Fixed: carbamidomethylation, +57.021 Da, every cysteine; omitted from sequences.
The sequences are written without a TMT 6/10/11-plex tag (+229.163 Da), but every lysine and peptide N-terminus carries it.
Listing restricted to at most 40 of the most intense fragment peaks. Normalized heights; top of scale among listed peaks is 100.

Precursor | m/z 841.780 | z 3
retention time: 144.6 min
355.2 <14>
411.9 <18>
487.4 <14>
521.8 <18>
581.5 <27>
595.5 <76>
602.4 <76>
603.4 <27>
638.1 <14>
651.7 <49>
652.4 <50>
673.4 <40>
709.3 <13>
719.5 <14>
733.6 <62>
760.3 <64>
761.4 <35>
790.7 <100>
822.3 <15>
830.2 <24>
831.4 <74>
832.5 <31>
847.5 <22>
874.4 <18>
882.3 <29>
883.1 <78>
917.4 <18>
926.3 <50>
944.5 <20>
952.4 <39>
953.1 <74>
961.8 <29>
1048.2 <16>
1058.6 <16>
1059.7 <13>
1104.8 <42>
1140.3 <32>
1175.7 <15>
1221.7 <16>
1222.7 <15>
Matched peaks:
487.4: y5+
602.4: y6+ +N[+0.9840]
673.4: y7+ +A
760.3: y8+ +S
831.4: y9+ +A
944.5: y10+ +L
1058.6: y11+ +N
1221.7: y12+ +Y
709.3: b4+
355.2: b4++
822.3: b5+ +I
411.9: b5++
521.8: b7++ +YG
733.6: b10++ +FLY
790.7: b11++ +N
926.3: b14++ +LAS
961.8: b15++ +A
595.5: b8++ or b3+
917.4: b14-NH3++ or b14-H2O++
603.4: y6+ M+1
761.4: y8+ M+1
832.5: y9+ M+1
1059.7: y11+ M+1
1222.7: y12+ M+1
Assignment: EVHNIYGFLYNLASAN[+0.9840]GLAAR (95%)
Modified residues: deamidation on N16 | Formula: C112[13C]4H176N29[15N]O33 | Monoisotopic mass: 2522.3121 Da | Cleavages seen: 11 of 20 | Observed mass: 2522.318 Da | Residues the ladder does not order: E1-N4, Y6-G7, F8-L9, G17-R21

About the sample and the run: Source species: Paratrimastix pyriformis. Sample details: material: cells; tmt channels: differential centrifugation subcellular fractions (LOPIT). Peptides were produced with trypsin as the protease. Spectra from Orbitrap Fusion, fragmentation method CID. Fragment m/z values are accurate only to about 0.5.